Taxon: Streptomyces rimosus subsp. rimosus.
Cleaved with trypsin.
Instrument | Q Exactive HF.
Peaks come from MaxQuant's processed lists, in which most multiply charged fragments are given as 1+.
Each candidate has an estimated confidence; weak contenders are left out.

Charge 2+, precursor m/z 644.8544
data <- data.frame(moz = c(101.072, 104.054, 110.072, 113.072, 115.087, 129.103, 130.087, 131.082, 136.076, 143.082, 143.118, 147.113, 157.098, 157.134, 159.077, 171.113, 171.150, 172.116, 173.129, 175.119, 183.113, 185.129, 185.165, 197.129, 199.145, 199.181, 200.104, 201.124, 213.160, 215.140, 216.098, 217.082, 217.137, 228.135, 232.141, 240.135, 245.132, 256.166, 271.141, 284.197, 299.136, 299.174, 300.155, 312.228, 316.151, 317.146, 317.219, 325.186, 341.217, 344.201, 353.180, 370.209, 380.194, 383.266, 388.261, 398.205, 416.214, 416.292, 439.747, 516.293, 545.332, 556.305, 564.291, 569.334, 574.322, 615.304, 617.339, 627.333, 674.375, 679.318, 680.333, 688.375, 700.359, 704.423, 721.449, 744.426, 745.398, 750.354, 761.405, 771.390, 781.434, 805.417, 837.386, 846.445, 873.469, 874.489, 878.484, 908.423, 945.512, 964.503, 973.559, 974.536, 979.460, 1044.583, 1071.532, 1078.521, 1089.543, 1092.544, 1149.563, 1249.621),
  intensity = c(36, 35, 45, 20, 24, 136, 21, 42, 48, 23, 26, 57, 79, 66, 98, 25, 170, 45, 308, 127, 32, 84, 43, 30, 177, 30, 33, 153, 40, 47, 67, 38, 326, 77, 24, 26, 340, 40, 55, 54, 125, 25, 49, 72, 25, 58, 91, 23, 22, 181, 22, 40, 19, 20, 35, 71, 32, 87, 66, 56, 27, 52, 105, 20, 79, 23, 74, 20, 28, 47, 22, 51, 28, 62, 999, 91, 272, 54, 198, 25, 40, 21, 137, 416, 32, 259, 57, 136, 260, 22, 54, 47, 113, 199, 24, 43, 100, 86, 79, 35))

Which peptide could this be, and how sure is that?
MIVVTGATGNIGR
P(correct): 0.99
Alternatives: none close

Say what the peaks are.
175.119: y1+
232.141: y2+
516.293: y5+
617.339: y6+
688.375: y7+
745.398: y8+
846.445: y9+
945.512: y10+
1044.583: y11+
245.132: b2+
344.201: b3+
217.137: a2+
312.228: int(IVV)
104.054: Imm-M

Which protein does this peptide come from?
NAD(P)H azoreductase (azoB3, A0ABY3Z1D2), residues 1 to 13.

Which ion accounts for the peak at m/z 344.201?
The signal at m/z 344.201 is annotated b3+: the first 3 residues (MIV), charge 1+.